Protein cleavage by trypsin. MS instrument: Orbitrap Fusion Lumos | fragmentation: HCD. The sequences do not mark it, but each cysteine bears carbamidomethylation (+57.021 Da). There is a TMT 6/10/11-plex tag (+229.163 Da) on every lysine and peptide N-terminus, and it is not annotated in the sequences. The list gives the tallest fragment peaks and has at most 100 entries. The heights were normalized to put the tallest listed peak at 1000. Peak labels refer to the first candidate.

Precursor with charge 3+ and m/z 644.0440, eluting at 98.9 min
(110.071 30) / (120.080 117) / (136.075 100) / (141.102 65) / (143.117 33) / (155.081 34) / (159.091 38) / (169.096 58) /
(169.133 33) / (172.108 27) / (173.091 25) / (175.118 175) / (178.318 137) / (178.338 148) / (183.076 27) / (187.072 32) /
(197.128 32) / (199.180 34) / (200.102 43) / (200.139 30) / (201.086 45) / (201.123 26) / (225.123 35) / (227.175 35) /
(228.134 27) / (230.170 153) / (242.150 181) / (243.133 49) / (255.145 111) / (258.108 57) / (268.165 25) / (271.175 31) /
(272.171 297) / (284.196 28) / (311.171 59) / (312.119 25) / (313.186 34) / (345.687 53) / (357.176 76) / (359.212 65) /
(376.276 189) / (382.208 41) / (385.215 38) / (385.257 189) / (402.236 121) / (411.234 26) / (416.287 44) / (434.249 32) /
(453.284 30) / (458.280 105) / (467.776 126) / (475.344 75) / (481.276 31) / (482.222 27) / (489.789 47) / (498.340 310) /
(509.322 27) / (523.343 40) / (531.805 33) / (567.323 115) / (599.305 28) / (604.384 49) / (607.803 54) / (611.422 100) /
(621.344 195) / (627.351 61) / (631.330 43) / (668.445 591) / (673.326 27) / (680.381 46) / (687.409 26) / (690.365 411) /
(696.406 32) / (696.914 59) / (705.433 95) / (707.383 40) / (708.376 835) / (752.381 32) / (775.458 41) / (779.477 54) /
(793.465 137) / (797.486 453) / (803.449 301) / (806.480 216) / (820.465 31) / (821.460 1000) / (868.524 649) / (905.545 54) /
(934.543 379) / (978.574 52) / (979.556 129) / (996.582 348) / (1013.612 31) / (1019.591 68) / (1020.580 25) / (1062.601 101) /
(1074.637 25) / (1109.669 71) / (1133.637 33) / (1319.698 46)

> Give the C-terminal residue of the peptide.
Arginine (R)

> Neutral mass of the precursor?
From (m/z − 1.00728) × 3 we get 1929.110 Da.

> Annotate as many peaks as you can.
ion	m/z
Y immonium	136.075
int. QA-CO	172.108
int. AE-CO	173.091
y1	175.118
int. AE-H2O	183.076
int. EG	187.072
int. IL-CO	199.180
int. QA	200.102
int. AE	201.086
int. SI	201.123
int. IL	227.175
intact tag	230.170
int. LQ	242.150
y2-NH3	255.145
int. AEG	258.108
y2	272.171
int. GIL	284.196
int. LQA	313.186
b1	359.212
y3	385.257
b2	458.280
y9-H2O++	489.789
y4	498.340
y5	611.422
b3	621.344
y6	668.445
a4	680.381
b4-H2O	690.365
b4	708.376
y7-H2O	779.477
a5	793.465
y7	797.486
b5-H2O	803.449
b5	821.460
y8	868.524
b6	934.543
y9-H2O	978.574
y9-NH3	979.556
y9	996.582
b7	1062.601
y10	1109.669
b8	1133.637
b10	1319.698

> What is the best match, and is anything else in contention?
  EVYSILQAEGILLPR	high